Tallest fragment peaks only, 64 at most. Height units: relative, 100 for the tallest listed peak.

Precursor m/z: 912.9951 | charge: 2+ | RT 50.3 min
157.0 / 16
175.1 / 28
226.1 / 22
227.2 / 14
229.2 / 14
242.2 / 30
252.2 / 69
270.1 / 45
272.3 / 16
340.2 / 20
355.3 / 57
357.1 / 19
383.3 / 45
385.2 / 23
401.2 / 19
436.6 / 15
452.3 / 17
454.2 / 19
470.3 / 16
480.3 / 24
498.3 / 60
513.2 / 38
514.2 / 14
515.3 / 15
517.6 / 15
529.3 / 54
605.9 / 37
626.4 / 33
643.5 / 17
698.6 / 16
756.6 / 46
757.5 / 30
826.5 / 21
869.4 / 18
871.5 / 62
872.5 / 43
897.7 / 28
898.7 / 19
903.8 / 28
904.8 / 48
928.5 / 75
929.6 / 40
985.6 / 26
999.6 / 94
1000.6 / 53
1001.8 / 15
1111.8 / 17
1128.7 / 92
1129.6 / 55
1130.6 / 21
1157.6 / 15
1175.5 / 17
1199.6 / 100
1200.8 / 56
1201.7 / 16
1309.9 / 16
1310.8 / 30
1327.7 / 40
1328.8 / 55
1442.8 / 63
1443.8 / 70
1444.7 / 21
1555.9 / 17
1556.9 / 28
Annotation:
mz,ion
157.0,b1
175.1,y1
242.2,a2
252.2,b2-H2O
270.1,b2
355.3,a3
383.3,b3 or y3-H2O
401.2,y3
436.6,y8++
470.3,a4
480.3,b4-H2O
498.3,b4
529.3,y5
626.4,b5
756.6,y7
826.5,b7
871.5,y8
872.5,y8 isotope
903.8,precursor-H2O++
928.5,y9
929.6,y9 isotope
999.6,y10
1000.6,y10 isotope
1128.7,y11
1129.6,y11 isotope
1199.6,y12
1200.8,y12 isotope
1327.7,y13
1442.8,y14
1443.8,y14 isotope
1555.9,y15
Leading candidate: [Formyl]-KLLDQAEAGDNIGALLR - 0.90
Modifications: formylation on the N-terminus
Bonds covered: 13 of 16
Species: Ruminiclostridium cellulolyticum
Observed mass: 1823.976 Da

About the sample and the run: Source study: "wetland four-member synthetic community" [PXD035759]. Conditions of this sample: organism: Ruminiclostridium cellulolyticum + Desulfovibrio vulgaris + Methanospirillum hungatei + Methanosaeta concilii; strain: H10 + Hildenborough + JF-1 + GP6; material: cells (quad-culture cell pellet); medium: modified VM medium with 10 g/L cellulose. Protease used: trypsin. How were the spectra acquired? On LTQ Orbitrap Elite, using HCD. Fragments were measured at unit resolution, so match them within 0.5 m/z.